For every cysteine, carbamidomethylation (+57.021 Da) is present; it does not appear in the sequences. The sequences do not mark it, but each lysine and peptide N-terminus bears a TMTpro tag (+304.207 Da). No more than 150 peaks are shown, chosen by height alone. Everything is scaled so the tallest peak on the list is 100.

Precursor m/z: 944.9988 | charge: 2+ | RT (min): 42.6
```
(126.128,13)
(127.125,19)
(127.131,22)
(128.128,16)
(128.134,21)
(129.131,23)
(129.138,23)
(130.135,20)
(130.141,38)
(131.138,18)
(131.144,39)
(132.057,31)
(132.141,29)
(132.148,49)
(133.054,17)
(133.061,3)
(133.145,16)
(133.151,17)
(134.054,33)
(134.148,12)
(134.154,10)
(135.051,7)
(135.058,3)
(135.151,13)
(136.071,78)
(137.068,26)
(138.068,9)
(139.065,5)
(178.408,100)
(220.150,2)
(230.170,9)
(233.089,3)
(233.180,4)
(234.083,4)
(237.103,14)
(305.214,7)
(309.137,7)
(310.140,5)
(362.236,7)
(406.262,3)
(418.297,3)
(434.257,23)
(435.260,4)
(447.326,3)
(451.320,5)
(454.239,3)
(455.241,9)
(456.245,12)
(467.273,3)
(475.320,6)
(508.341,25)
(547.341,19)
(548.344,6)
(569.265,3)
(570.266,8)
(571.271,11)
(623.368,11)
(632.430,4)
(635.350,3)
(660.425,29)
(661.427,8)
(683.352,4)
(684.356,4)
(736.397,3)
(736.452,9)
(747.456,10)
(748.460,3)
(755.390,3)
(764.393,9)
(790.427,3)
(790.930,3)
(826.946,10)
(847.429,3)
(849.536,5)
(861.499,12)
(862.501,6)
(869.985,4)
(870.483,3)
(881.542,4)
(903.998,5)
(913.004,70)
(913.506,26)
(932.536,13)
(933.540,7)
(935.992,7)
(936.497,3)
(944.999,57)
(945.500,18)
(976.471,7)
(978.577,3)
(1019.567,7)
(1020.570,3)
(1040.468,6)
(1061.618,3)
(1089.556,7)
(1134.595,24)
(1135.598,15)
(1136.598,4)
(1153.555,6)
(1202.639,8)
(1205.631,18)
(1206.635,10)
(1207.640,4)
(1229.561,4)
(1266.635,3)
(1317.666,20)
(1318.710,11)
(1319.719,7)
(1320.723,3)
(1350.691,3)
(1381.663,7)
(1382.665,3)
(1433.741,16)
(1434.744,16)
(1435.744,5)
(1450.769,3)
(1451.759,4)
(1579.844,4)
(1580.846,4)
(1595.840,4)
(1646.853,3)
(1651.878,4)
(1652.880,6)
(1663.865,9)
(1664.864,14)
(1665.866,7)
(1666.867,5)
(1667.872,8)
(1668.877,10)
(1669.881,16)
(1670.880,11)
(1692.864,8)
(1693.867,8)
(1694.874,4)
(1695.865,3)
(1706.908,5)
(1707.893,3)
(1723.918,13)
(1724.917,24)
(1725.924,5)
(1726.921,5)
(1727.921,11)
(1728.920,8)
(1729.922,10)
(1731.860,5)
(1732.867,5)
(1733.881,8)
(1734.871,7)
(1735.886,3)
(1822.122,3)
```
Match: GICEM(ox)ELLDGK (90%)
PTMs: oxidation on M5
Elemental formula: C68[13C]14H139N15[15N]4O26S2
Calculated mass: 1887.9931 Da
Error: -5.3 ppm
Intensity explained: 43%
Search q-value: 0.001
Taxon: Homo sapiens
Observed mass: 1887.983 Da
Order not fixed by the main ion series: none
Fragment ions:
mz,ion
126.128,reporter ion
127.125,reporter ion
127.131,reporter ion
128.128,reporter ion
128.134,reporter ion
129.131,reporter ion
129.138,reporter ion
130.135,reporter ion
130.141,reporter ion
131.138,reporter ion
131.144,reporter ion
132.141,reporter ion
132.148,reporter ion
133.145,reporter ion
133.151,reporter ion
134.148,reporter ion
134.154,reporter ion
135.151,reporter ion
305.214,intact tag
362.236,b1
447.326,a2
451.320,y1
475.320,b2
508.341,y2
623.368,y3
635.350,b3
736.397,a4
736.452,y4
755.390,y10-18^2
764.393,b4
847.429,b5-64
849.536,y5
913.004,precursor-64^2
913.506,precursor-64^2 isotope
935.992,precursor-18^2
936.497,precursor-18^2 isotope
944.999,precursor^2
945.500,precursor^2 isotope
976.471,b6-64
978.577,y6
1040.468,b6
1061.618,y7-64
1089.556,b7-64
1153.555,b7
1202.639,b8-64
1266.635,b8
1317.666,b9-64
1350.691,y9-64
1381.663,b9
1382.665,b9 isotope

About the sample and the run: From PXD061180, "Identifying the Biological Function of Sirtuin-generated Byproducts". organism=Homo sapiens. Sample details: strain: HCT116; material: cell lysate; extract: soluble fraction after 48-58 °C heat gradient; multiplexed treatments: water control, O-acetyl-ADP-ribose, ADP-ribose, nicotinamide, NAD, AMP (1 mM each). Enzymatic digestion was performed using trypsin. The instrument in this experiment was Orbitrap Fusion Lumos; ions were fragmented by HCD.